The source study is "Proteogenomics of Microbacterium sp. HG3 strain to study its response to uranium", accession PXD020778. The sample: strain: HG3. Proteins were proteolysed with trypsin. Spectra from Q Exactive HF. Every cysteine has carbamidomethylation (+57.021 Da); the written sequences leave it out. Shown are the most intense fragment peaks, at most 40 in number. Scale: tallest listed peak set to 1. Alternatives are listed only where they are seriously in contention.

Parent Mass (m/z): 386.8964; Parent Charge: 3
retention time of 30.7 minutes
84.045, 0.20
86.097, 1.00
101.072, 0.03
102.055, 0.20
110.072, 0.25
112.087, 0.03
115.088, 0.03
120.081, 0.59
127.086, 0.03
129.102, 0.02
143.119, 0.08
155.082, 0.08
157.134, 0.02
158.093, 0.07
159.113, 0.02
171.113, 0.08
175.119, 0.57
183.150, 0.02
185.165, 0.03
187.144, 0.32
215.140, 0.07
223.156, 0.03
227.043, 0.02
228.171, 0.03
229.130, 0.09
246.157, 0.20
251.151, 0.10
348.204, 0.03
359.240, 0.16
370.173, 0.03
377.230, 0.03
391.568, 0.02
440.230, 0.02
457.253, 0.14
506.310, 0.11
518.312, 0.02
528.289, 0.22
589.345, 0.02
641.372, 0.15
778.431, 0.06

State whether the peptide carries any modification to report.
Nope.

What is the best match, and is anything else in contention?
LGPLHLAPNAR
Est. probability: 99%

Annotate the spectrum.
86.097: L/I immonium, 175.119: y1, 110.072: H immonium, 528.289: y5, 246.157: y2, 641.372: y6, 457.253: y4, 251.151: int. LH, 229.130: y4 2+, 155.082: int. GP, 171.113: b2, 143.119: a2, 158.093: y1-NH3, 778.431: y7, 223.156: int. LH-CO, 127.086: int. GP-CO, 348.204: int. PLH, 112.087: R-NH3 immonium, 518.312: b5, 440.230: y4-NH3

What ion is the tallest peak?
mz=86.097; ion=L/I immonium; description=the immonium ion of leucine or isoleucine